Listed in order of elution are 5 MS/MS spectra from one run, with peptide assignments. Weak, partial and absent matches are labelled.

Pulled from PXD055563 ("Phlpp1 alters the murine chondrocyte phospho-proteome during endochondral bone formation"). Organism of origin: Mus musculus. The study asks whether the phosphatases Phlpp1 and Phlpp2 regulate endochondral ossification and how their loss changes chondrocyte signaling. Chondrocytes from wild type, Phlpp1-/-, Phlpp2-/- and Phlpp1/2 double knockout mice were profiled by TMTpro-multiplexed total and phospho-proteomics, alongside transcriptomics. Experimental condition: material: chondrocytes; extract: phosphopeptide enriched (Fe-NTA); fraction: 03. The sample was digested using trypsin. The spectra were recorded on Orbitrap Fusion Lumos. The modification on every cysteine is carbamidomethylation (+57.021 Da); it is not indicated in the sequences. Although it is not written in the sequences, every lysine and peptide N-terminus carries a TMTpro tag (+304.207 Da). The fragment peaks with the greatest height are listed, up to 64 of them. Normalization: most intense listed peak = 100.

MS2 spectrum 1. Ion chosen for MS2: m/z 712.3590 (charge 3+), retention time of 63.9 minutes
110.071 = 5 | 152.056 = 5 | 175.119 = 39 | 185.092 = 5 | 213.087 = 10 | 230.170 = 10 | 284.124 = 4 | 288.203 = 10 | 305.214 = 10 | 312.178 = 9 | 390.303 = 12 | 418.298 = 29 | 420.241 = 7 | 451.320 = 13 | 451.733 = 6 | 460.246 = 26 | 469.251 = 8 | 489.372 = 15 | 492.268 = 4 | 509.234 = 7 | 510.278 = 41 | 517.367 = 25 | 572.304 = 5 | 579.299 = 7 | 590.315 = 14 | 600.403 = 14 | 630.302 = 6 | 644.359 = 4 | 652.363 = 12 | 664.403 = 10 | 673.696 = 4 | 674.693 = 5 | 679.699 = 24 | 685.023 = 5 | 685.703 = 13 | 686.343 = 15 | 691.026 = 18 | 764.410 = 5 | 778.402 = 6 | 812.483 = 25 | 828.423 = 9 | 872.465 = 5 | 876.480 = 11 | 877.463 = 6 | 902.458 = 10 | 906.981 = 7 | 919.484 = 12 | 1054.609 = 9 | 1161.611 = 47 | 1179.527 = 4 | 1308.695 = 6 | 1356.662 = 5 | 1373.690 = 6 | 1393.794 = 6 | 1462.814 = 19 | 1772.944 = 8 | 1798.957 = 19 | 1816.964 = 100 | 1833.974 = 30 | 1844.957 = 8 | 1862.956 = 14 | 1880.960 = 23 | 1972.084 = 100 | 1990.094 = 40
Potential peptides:
- IVM(+15.99)PDLEPSRS(+79.97)PTHR (confidence 98%)
Theoretical neutral mass: 2134.0567 Da
Stretches of unproven order: P4-D5, L6-E7, P8-S11, P12-T13
Fragment assignments:
110.071 = 5 <Imm-H> | 152.056 = 5 <unassigned> | 175.119 = 39 <y(1)> | 185.092 = 5 <unassigned> | 213.087 = 10 <unassigned> | 230.170 = 10 <unassigned> | 284.124 = 4 <unassigned> | 288.203 = 10 <unassigned> | 305.214 = 10 <intact tag> | 312.178 = 9 <y(2)> | 390.303 = 12 <a(1)> | 418.298 = 29 <b(1)> | 420.241 = 7 <unassigned> | 451.320 = 13 <unassigned> | 451.733 = 6 <unassigned> | 460.246 = 26 <y(8)-H3PO4++> | 469.251 = 8 <unassigned> | 489.372 = 15 <a(2)> | 492.268 = 4 <y(4)-H2O> | 509.234 = 7 <y(8)++> | 510.278 = 41 <y(4)> | 517.367 = 25 <b(2)> | 572.304 = 5 <unassigned> | 579.299 = 7 <y(5)-H3PO4> | 590.315 = 14 <unassigned> | 600.403 = 14 <b(3)-CH4SO> | 630.302 = 6 <y(10)++> | 644.359 = 4 <unassigned> | 652.363 = 12 <unassigned> | 664.403 = 10 <b(3)> | 673.696 = 4 <unassigned> | 674.693 = 5 <unassigned> | 679.699 = 24 <parent-H3PO4+++> | 685.023 = 5 <unassigned> | 685.703 = 13 <unassigned> | 686.343 = 15 <unassigned> | 691.026 = 18 <parent-CH4SO+++> | 764.410 = 5 <b(11)-H3PO4++> | 778.402 = 6 <unassigned> | 812.483 = 25 <b(5)-CH4SO> | 828.423 = 9 <unassigned> | 872.465 = 5 <unassigned> | 876.480 = 11 <b(5)> | 877.463 = 6 <unassigned> | 902.458 = 10 <unassigned> | 906.981 = 7 <unassigned> | 919.484 = 12 <y(8)-H3PO4> | 1054.609 = 9 <b(7)-CH4SO> | 1161.611 = 47 <y(10)-H3PO4> | 1179.527 = 4 <unassigned> | 1308.695 = 6 <unassigned> | 1356.662 = 5 <unassigned> | 1373.690 = 6 <y(12)-H3PO4> | 1393.794 = 6 <unassigned> | 1462.814 = 19 <unassigned> | 1772.944 = 8 <unassigned> | 1798.957 = 19 <unassigned> | 1816.964 = 100 <unassigned> | 1833.974 = 30 <unassigned> | 1844.957 = 8 <unassigned> | 1862.956 = 14 <unassigned> | 1880.960 = 23 <unassigned> | 1972.084 = 100 <unassigned> | 1990.094 = 40 <unassigned>

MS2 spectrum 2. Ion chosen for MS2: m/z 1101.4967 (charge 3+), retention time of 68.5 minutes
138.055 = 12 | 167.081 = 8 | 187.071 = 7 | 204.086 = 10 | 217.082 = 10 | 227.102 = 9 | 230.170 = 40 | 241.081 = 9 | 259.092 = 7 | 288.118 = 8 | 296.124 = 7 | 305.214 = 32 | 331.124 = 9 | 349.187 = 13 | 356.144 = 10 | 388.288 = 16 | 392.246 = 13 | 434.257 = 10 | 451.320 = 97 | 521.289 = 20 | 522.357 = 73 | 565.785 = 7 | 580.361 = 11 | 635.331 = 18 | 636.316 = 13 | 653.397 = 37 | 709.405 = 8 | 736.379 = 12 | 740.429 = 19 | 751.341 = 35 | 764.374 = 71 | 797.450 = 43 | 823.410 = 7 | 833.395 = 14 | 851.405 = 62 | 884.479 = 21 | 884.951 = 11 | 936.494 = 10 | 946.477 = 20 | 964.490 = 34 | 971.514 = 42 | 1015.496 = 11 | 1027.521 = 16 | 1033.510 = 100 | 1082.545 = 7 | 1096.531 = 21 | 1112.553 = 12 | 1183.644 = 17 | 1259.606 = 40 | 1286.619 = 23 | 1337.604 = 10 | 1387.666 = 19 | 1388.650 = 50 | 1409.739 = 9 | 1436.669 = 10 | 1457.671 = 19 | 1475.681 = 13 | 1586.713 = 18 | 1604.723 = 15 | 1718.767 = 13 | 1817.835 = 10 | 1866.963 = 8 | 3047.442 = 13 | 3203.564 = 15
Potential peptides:
- SENESLS(+79.97)PEESENVTGEESSGSMAK (confidence 99%)
Theoretical neutral mass: 3301.4678 Da
Stretches of unproven order: S7-V14, G16-E18
Fragment assignments:
138.055 = 12 <unassigned> | 167.081 = 8 <unassigned> | 187.071 = 7 <int(GE)> | 204.086 = 10 <unassigned> | 217.082 = 10 <int(ES)> | 227.102 = 9 <int(PE)> | 230.170 = 40 <unassigned> | 241.081 = 9 <int(EE-H2O)> | 259.092 = 7 <int(EE)> | 288.118 = 8 <int(TGE)> | 296.124 = 7 <unassigned> | 305.214 = 32 <intact tag> | 331.124 = 9 <int(NES)> | 349.187 = 13 <unassigned> | 356.144 = 10 <int(PEE)> | 388.288 = 16 <unassigned> | 392.246 = 13 <b(1)> | 434.257 = 10 <unassigned> | 451.320 = 97 <y(1)> | 521.289 = 20 <b(2)> | 522.357 = 73 <y(2)> | 565.785 = 7 <unassigned> | 580.361 = 11 <unassigned> | 635.331 = 18 <b(3)> | 636.316 = 13 <unassigned> | 653.397 = 37 <y(3)> | 709.405 = 8 <unassigned> | 736.379 = 12 <a(4)> | 740.429 = 19 <y(4)> | 751.341 = 35 <unassigned> | 764.374 = 71 <b(4)> | 797.450 = 43 <y(5)> | 823.410 = 7 <a(5)> | 833.395 = 14 <b(5)-H2O> | 851.405 = 62 <b(5)> | 884.479 = 21 <y(6)> | 884.951 = 11 <unassigned> | 936.494 = 10 <a(6)> | 946.477 = 20 <b(6)-H2O> | 964.490 = 34 <b(6)> | 971.514 = 42 <y(7)> | 1015.496 = 11 <unassigned> | 1027.521 = 16 <unassigned> | 1033.510 = 100 <b(7)-H3PO4> | 1082.545 = 7 <y(8)-H2O> | 1096.531 = 21 <unassigned> | 1112.553 = 12 <unassigned> | 1183.644 = 17 <unassigned> | 1259.606 = 40 <b(9)-H3PO4> | 1286.619 = 23 <y(10)> | 1337.604 = 10 <unassigned> | 1387.666 = 19 <y(11)> | 1388.650 = 50 <b(10)-H3PO4> | 1409.739 = 9 <unassigned> | 1436.669 = 10 <unassigned> | 1457.671 = 19 <unassigned> | 1475.681 = 13 <b(11)-H3PO4> | 1586.713 = 18 <unassigned> | 1604.723 = 15 <b(12)-H3PO4> | 1718.767 = 13 <b(13)-H3PO4> | 1817.835 = 10 <b(14)-H3PO4> | 1866.963 = 8 <unassigned> | 3047.442 = 13 <unassigned> | 3203.564 = 15 <unassigned>

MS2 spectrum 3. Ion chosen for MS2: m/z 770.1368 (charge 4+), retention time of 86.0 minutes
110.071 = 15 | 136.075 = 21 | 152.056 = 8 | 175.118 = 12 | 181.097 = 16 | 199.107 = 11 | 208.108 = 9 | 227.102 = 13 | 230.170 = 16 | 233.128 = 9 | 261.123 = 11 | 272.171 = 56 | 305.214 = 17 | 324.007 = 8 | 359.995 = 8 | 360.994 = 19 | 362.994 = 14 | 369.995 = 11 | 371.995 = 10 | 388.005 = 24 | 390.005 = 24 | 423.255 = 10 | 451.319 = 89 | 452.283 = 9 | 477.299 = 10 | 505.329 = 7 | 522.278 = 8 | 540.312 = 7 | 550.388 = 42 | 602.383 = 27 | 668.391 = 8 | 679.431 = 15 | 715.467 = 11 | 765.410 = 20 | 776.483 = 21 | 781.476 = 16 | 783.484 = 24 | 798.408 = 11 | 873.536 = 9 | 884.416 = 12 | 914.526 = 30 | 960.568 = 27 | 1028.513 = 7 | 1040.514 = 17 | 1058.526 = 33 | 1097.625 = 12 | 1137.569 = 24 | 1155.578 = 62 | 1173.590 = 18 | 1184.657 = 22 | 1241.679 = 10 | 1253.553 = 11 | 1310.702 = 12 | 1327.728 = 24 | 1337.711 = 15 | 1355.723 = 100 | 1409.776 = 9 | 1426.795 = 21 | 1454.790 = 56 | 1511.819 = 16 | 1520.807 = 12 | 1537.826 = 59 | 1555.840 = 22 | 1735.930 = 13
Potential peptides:
- SPLLSASHSGNVTPTAPPYLQESS(+79.97)PR (confidence 80%)
- SPLLSASHSGNVTPTAPPYLQES(+79.97)SPR (confidence 20%)
Fragment assignments (top candidate):
110.071 = 15 <Imm-H> | 136.075 = 21 <Imm-Y> | 152.056 = 8 <unassigned> | 175.118 = 12 <y(1)> | 181.097 = 16 <int(TP-H2O)> | 199.107 = 11 <int(TP)> | 208.108 = 9 <unassigned> | 227.102 = 13 <unassigned> | 230.170 = 16 <unassigned> | 233.128 = 9 <int(PY-CO)> | 261.123 = 11 <int(PY)> | 272.171 = 56 <y(2)> | 305.214 = 17 <intact tag> | 324.007 = 8 <unassigned> | 359.995 = 8 <unassigned> | 360.994 = 19 <unassigned> | 362.994 = 14 <unassigned> | 369.995 = 11 <unassigned> | 371.995 = 10 <unassigned> | 388.005 = 24 <unassigned> | 390.005 = 24 <unassigned> | 423.255 = 10 <unassigned> | 451.319 = 89 <unassigned> | 452.283 = 9 <unassigned> | 477.299 = 10 <unassigned> | 505.329 = 7 <unassigned> | 522.278 = 8 <unassigned> | 540.312 = 7 <b(8)-H2O++> | 550.388 = 42 <unassigned> | 602.383 = 27 <b(3)> | 668.391 = 8 <unassigned> | 679.431 = 15 <unassigned> | 715.467 = 11 <b(4)> | 765.410 = 20 <unassigned> | 776.483 = 21 <unassigned> | 781.476 = 16 <unassigned> | 783.484 = 24 <unassigned> | 798.408 = 11 <y(7)-H3PO4> | 873.536 = 9 <b(6)> | 884.416 = 12 <unassigned> | 914.526 = 30 <unassigned> | 960.568 = 27 <b(7)> | 1028.513 = 7 <unassigned> | 1040.514 = 17 <unassigned> | 1058.526 = 33 <y(9)-H3PO4> | 1097.625 = 12 <b(8)> | 1137.569 = 24 <unassigned> | 1155.578 = 62 <y(10)-H3PO4> | 1173.590 = 18 <unassigned> | 1184.657 = 22 <b(9)> | 1241.679 = 10 <b(10)> | 1253.553 = 11 <y(10)> | 1310.702 = 12 <unassigned> | 1327.728 = 24 <a(11)> | 1337.711 = 15 <b(11)-H2O> | 1355.723 = 100 <b(11)> | 1409.776 = 9 <unassigned> | 1426.795 = 21 <a(12)> | 1454.790 = 56 <b(12)> | 1511.819 = 16 <unassigned> | 1520.807 = 12 <unassigned> | 1537.826 = 59 <b(13)-H2O> | 1555.840 = 22 <b(13)> | 1735.930 = 13 <b(15)-H2O>

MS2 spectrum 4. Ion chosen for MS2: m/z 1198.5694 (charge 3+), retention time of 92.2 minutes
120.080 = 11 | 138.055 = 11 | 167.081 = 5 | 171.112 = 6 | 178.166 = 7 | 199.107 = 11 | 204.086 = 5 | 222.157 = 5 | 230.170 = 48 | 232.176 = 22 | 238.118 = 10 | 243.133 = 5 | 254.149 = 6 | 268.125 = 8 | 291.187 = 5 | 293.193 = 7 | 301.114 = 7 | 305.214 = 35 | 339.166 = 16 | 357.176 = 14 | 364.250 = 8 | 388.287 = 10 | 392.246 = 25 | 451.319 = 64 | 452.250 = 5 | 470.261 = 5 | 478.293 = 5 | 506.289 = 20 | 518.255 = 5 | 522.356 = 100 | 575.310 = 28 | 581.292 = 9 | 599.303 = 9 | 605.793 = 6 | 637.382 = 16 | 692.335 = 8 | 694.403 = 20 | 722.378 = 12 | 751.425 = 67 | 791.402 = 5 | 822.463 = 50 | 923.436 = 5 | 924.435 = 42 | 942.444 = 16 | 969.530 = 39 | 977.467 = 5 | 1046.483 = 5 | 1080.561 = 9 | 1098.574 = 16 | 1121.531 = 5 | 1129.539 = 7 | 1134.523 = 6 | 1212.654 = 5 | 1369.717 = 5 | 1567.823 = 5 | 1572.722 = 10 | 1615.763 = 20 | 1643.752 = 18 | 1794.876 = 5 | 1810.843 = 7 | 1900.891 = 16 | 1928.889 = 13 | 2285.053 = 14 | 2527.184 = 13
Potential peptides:
- SNSFSDEREFSAPST(+79.97)PTGTLEFAGGDAK (confidence 70%)
- SNSFSDEREFS(+79.97)APSTPTGTLEFAGGDAK (confidence 10%)
- SNSFSDEREFSAPS(+79.97)TPTGTLEFAGGDAK (confidence 5%)
Fragment assignments (top candidate):
120.080 = 11 <Imm-F> | 138.055 = 11 <unassigned> | 167.081 = 5 <unassigned> | 171.112 = 6 <int(PT-CO)> | 178.166 = 7 <unassigned> | 199.107 = 11 <int(PT)> | 204.086 = 5 <unassigned> | 222.157 = 5 <unassigned> | 230.170 = 48 <unassigned> | 232.176 = 22 <unassigned> | 238.118 = 10 <unassigned> | 243.133 = 5 <int(LE)> | 254.149 = 6 <unassigned> | 268.125 = 8 <unassigned> | 291.187 = 5 <unassigned> | 293.193 = 7 <unassigned> | 301.114 = 7 <int(AGGD)> | 305.214 = 35 <intact tag> | 339.166 = 16 <unassigned> | 357.176 = 14 <int(PTGT)> | 364.250 = 8 <a(1)> | 388.287 = 10 <unassigned> | 392.246 = 25 <b(1)> | 451.319 = 64 <y(1)> | 452.250 = 5 <unassigned> | 470.261 = 5 <int(PTGTL)> | 478.293 = 5 <a(2)> | 506.289 = 20 <b(2)> | 518.255 = 5 <unassigned> | 522.356 = 100 <y(2)> | 575.310 = 28 <b(3)-H2O> | 581.292 = 9 <unassigned> | 599.303 = 9 <int(PTGTLE)> | 605.793 = 6 <unassigned> | 637.382 = 16 <y(3)> | 692.335 = 8 <unassigned> | 694.403 = 20 <y(4)> | 722.378 = 12 <b(4)-H2O> | 751.425 = 67 <y(5)> | 791.402 = 5 <unassigned> | 822.463 = 50 <y(6)> | 923.436 = 5 <b(14)++> | 924.435 = 42 <b(6)-H2O> | 942.444 = 16 <b(6)> | 969.530 = 39 <y(7)> | 977.467 = 5 <unassigned> | 1046.483 = 5 <unassigned> | 1080.561 = 9 <y(8)-H2O> | 1098.574 = 16 <y(8)> | 1121.531 = 5 <unassigned> | 1129.539 = 7 <unassigned> | 1134.523 = 6 <unassigned> | 1212.654 = 5 <unassigned> | 1369.717 = 5 <y(11)> | 1567.823 = 5 <y(13)> | 1572.722 = 10 <b(11)-H2O> | 1615.763 = 20 <unassigned> | 1643.752 = 18 <b(12)-H2O> | 1794.876 = 5 <unassigned> | 1810.843 = 7 <unassigned> | 1900.891 = 16 <unassigned> | 1928.889 = 13 <b(15)-H3PO4> | 2285.053 = 14 <b(19)-H3PO4> | 2527.184 = 13 <b(21)-H3PO4>

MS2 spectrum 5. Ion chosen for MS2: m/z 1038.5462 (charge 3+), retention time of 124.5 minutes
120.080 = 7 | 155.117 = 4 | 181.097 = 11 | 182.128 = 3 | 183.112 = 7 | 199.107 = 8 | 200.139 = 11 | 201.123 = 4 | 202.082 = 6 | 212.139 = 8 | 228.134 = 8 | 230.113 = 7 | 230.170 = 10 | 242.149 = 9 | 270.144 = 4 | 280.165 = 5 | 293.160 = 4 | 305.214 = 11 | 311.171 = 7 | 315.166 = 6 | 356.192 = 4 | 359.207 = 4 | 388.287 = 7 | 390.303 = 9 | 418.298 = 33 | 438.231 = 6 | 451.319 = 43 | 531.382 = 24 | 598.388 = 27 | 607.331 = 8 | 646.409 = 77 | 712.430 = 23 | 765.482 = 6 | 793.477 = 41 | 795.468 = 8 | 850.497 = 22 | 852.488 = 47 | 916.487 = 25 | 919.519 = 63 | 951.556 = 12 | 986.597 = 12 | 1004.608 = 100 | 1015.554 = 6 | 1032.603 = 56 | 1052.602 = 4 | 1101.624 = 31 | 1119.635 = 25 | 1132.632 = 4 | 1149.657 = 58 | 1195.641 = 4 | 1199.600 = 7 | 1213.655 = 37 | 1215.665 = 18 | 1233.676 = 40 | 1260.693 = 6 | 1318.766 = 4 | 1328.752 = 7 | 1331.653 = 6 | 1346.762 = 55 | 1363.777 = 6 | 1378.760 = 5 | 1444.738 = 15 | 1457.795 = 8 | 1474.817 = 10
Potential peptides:
- LLDFGS(+79.97)LSNLQVTQPTVGM(+15.99)NFK (confidence 98%)
Theoretical neutral mass: 3112.6165 Da
Stretches of unproven order: S6-N9, Q11-Q14, P15-T16, G18-M19
Fragment assignments:
120.080 = 7 <Imm-F> | 155.117 = 4 <unassigned> | 181.097 = 11 <int(PT-H2O)> | 182.128 = 3 <unassigned> | 183.112 = 7 <int(LS-H2O)> | 199.107 = 8 <int(PT)> | 200.139 = 11 <int(NL-CO)> | 201.123 = 4 <int(LS)> | 202.082 = 6 <int(SN)> | 212.139 = 8 <unassigned> | 228.134 = 8 <int(NL)> | 230.113 = 7 <int(TQ)> | 230.170 = 10 <unassigned> | 242.149 = 9 <int(LQ)> | 270.144 = 4 <unassigned> | 280.165 = 5 <unassigned> | 293.160 = 4 <unassigned> | 305.214 = 11 <intact tag> | 311.171 = 7 <unassigned> | 315.166 = 6 <int(LSN)> | 356.192 = 4 <int(NLQ)> | 359.207 = 4 <unassigned> | 388.287 = 7 <unassigned> | 390.303 = 9 <a(1)> | 418.298 = 33 <b(1)> | 438.231 = 6 <unassigned> | 451.319 = 43 <y(1)> | 531.382 = 24 <b(2)> | 598.388 = 27 <y(2)> | 607.331 = 8 <y(8)++> | 646.409 = 77 <b(3)> | 712.430 = 23 <y(3)> | 765.482 = 6 <a(4)> | 793.477 = 41 <b(4)> | 795.468 = 8 <y(4)-CH4SO> | 850.497 = 22 <b(5)> | 852.488 = 47 <y(5)-CH4SO> | 916.487 = 25 <y(5)> | 919.519 = 63 <b(6)-H3PO4> | 951.556 = 12 <y(6)-CH4SO> | 986.597 = 12 <unassigned> | 1004.608 = 100 <unassigned> | 1015.554 = 6 <y(6)> | 1032.603 = 56 <b(7)-H3PO4> | 1052.602 = 4 <y(7)-CH4SO> | 1101.624 = 31 <unassigned> | 1119.635 = 25 <b(8)-H3PO4> | 1132.632 = 4 <unassigned> | 1149.657 = 58 <y(8)-CH4SO> | 1195.641 = 4 <y(8)-H2O> | 1199.600 = 7 <b(8)-H2O> | 1213.655 = 37 <y(8)> | 1215.665 = 18 <unassigned> | 1233.676 = 40 <b(9)-H3PO4> | 1260.693 = 6 <unassigned> | 1318.766 = 4 <unassigned> | 1328.752 = 7 <unassigned> | 1331.653 = 6 <b(9)> | 1346.762 = 55 <b(10)-H3PO4> | 1363.777 = 6 <unassigned> | 1378.760 = 5 <y(10)-CH4SO> | 1444.738 = 15 <b(10)> | 1457.795 = 8 <unassigned> | 1474.817 = 10 <b(11)-H3PO4>